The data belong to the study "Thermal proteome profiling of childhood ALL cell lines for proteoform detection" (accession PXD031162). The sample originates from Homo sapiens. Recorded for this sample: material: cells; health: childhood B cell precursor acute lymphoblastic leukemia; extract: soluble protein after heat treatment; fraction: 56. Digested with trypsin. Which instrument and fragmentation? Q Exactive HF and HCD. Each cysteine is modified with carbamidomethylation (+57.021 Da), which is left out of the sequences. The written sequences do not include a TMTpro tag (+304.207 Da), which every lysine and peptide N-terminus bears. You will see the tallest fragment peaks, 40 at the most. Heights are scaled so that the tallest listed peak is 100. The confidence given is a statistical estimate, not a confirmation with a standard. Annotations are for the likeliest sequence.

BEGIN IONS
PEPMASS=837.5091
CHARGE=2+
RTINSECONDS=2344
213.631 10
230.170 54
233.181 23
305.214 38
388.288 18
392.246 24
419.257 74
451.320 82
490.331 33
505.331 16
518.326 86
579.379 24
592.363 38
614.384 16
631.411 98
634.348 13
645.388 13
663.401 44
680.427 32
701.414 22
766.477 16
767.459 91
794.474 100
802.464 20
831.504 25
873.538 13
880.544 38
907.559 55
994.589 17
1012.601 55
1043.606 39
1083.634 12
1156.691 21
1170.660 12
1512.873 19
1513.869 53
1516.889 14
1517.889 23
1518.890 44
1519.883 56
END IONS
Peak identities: 305.214 cleaved tag; 419.257 b1; 451.320 y1; 490.331 a2; 518.326 b2; 579.379 y2; 614.384 b3-NH3; 631.411 b3; 663.401 y3-NH3; 680.427 y3; 766.477 a4; 767.459 y4; 794.474 b4; 880.544 y5; 907.559 b5; 994.589 b6; 1043.606 y6; 1156.691 y7
Peptide: NVLYISTQK (confidence 99%)
PTMs: only the fixed ones | Precursor mass error: +1.6 ppm | Backbone bonds with an ion: 8 of 8 | Cleavage: one end was not made by the enzyme